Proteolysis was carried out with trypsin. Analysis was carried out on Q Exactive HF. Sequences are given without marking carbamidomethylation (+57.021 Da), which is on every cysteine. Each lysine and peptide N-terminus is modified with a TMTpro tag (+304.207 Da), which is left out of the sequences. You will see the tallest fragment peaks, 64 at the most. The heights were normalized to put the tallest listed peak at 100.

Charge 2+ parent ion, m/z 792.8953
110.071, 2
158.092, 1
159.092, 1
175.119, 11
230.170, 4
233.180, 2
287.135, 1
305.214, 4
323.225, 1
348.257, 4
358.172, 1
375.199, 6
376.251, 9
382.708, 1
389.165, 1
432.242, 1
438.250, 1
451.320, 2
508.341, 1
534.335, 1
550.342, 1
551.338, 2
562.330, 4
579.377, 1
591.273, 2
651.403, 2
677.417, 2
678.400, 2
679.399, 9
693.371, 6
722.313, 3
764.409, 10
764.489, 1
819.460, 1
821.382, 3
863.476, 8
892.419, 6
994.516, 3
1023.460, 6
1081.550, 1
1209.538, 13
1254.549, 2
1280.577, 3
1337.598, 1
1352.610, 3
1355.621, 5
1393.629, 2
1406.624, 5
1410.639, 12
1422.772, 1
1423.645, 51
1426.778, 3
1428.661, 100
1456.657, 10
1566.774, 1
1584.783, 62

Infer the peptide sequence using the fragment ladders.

Neutral mass 1583.776 Da (precursor m/z 792.8953, 2+).

y ladder, read from the C-terminal end, beginning with water plus a proton (19.018):
y1 175.119: +156.101 = R
y3 375.199: +200.080 = possibly A + E
y5 591.273: +216.074 = possibly D + T, or E + S
y6 722.313: +131.040 = M
y7 821.382: +99.069 = V
y8 892.419: +71.037 = A
y9 1023.460: +131.041 = M
y10 1209.538: +186.078 = W
Final y -> MH+: 375.25 = A with the terminal +304.21

b series (read from the N-terminus; start 1.007, a proton):
b1 376.251: +375.244 = A with the terminal +304.21
b2 562.330: +186.079 = W
b3 693.371: +131.041 = M
b4 764.409: +71.038 = A
b5 863.476: +99.067 = V
b6 994.516: +131.040 = M
b7 1081.550: +87.034 = S

The complement of y 375.199 lies 129.04 from b 1081.550: E

Reading, N- to C-terminus: AWMAVMSE<200.080>R (unresolved stretches are given as masses).

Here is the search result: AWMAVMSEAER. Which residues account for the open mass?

AE weighs 200.080, for the gap of 200.080.
Peptide mass: 1583.776 Da (calculated).

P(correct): 99%
Peak assignments:
y1+	175.119
y3+	375.199
y5+	591.273
y6+	722.313
y7+	821.382
y8+	892.419
y9+	1023.460
y10+	1209.538
b1+	376.251
b2+	562.330
b3+	693.371
b4+	764.409
b5+	863.476
b6+	994.516
b7+	1081.550
y1-NH3+	158.092
y2-NH3+	287.135
y3-NH3+	358.172
a1+	348.257
a2+	534.335
parent+	1584.783
internal WMA	389.165
imm(W)	159.092
tag ion	305.214